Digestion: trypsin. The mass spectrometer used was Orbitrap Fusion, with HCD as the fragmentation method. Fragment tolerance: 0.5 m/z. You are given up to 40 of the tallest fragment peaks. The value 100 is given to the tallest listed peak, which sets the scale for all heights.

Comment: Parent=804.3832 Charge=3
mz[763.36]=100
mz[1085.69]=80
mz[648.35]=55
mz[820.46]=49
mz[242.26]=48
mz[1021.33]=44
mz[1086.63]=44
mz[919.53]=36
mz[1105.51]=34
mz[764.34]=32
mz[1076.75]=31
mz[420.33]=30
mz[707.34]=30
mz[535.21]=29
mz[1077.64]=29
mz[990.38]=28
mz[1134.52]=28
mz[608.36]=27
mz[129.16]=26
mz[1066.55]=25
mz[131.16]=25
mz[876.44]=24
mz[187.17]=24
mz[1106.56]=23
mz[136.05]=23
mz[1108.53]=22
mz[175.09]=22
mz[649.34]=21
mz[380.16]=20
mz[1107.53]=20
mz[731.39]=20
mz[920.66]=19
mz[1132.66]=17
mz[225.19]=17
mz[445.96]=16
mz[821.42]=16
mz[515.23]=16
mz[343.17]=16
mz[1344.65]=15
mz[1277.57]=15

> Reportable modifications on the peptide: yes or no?
None to report.

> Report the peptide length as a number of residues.
The peptide is 20 residues long.

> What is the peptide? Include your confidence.
IQEAYREMLTADNLDIDNMR
Est. probability: 99%

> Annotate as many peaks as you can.
136.05 is Imm-Y, 175.09 is y1, 225.19 is b2-NH3, 242.26 is b2, 343.17 is a3, 420.33 is y3, 445.96 is b7^2+, 535.21 is y4, 648.35 is y5, 649.34 is y5 13C, 763.36 is y6, 764.34 is y6 13C, 876.44 is y7, 990.38 is y8, 1021.33 is y17^2+, 1085.69 is y18^2+, 1105.51 is y9, 1106.56 is y9 13C, 1134.52 is b9, 1277.57 is y11

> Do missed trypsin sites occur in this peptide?
Number missed: 1, directly after R6.